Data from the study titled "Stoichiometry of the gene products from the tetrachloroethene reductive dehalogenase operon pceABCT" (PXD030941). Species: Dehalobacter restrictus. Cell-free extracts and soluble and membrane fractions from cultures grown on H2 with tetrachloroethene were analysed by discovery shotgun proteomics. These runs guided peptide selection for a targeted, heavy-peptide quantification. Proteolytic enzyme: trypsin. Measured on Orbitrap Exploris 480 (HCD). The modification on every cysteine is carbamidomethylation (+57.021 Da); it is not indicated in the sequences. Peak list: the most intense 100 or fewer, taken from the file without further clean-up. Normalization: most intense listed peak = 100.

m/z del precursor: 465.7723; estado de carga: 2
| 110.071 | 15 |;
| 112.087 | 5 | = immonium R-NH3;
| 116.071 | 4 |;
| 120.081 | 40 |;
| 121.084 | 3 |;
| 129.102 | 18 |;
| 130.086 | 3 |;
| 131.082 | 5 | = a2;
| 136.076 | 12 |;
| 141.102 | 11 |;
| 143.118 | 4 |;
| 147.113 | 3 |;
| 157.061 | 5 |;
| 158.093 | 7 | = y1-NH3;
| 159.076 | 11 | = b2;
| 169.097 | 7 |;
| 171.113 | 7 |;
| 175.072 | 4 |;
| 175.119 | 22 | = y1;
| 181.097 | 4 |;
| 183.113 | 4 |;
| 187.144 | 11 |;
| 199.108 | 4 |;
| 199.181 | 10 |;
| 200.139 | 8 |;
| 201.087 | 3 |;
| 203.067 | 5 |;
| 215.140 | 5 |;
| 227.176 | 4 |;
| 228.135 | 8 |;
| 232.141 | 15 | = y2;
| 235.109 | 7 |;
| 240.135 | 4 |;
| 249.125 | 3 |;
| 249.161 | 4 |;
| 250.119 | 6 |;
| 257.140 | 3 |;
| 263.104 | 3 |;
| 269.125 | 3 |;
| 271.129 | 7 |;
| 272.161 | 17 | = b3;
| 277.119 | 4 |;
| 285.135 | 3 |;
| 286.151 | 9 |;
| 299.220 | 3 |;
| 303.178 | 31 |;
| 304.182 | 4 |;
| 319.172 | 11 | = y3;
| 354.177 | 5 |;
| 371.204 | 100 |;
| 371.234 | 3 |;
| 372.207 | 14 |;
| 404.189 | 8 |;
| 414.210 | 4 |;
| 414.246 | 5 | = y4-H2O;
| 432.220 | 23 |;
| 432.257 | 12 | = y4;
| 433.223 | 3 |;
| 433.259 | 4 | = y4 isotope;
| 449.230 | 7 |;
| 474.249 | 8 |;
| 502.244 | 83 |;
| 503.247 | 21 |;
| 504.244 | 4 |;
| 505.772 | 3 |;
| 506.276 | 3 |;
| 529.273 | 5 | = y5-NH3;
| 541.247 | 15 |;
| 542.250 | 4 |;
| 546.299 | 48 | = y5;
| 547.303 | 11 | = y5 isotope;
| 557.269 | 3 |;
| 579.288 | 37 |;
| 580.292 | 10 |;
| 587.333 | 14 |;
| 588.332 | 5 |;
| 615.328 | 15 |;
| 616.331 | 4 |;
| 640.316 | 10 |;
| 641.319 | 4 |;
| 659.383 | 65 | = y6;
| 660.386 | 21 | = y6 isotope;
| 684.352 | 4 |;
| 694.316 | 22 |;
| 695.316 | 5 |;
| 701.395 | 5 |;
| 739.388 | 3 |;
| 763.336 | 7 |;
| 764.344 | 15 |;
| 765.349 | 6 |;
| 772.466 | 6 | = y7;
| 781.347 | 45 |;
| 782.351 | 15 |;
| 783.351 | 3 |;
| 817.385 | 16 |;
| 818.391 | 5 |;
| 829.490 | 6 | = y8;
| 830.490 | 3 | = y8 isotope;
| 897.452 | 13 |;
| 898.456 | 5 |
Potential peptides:
* TGIINLSGR, probability 99%
PTMs: none | Formula: C39H71N13O13 | Calculated monoisotopic mass: 929.5294 Da | Cleavages seen: 8 of 8 | Protein's organism: Dehalobacter restrictus | Order not shown by the fragments: none
Likely interfering peptide: RVDMISDFEQR, charge 3, m/z 465.89; its peaks: y2 303.18, b3 371.20, y3 432.22, b4 502.24, y4 579.29, b5 615.33, y5 694.32, y6 781.35, b7 817.39